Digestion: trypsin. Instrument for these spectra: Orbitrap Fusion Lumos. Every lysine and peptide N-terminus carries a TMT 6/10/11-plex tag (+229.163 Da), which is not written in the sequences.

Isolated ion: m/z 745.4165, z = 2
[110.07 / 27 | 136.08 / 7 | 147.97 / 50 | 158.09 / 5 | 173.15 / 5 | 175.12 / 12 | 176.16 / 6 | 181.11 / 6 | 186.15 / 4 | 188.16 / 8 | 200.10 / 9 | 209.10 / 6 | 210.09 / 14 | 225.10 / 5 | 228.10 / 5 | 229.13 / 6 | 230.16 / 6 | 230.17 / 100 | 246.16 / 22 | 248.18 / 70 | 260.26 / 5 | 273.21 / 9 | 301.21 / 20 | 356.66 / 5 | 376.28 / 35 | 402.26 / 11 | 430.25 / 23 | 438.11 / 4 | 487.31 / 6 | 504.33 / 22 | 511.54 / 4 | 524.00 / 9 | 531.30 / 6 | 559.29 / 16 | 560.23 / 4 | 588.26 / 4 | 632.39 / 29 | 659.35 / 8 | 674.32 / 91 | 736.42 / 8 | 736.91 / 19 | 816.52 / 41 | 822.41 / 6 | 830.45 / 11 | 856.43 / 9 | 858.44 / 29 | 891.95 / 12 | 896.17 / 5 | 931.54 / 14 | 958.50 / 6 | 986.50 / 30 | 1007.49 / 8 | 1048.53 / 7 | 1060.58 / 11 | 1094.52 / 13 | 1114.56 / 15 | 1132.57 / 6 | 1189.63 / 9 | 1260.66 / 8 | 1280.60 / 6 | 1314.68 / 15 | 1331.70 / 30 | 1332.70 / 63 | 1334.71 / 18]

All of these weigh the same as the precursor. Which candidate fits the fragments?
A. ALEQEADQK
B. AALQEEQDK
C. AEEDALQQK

It's C: AEEDALQQK.

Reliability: 0.99
Marked peaks:
230.17	whole tag
273.21	a1
301.21	b1
376.28	y1
402.26	a2
430.25	b2
487.31	y2-17
504.33	y2
531.30	a3
559.29	b3
632.39	y3
674.32	b4
736.42	p-18(2+)
736.91	p-17(2+)
816.52	y5
830.45	a6
858.44	b6
931.54	y6
958.50	a7
986.50	b7
1060.58	y7
1114.56	b8
1189.63	y8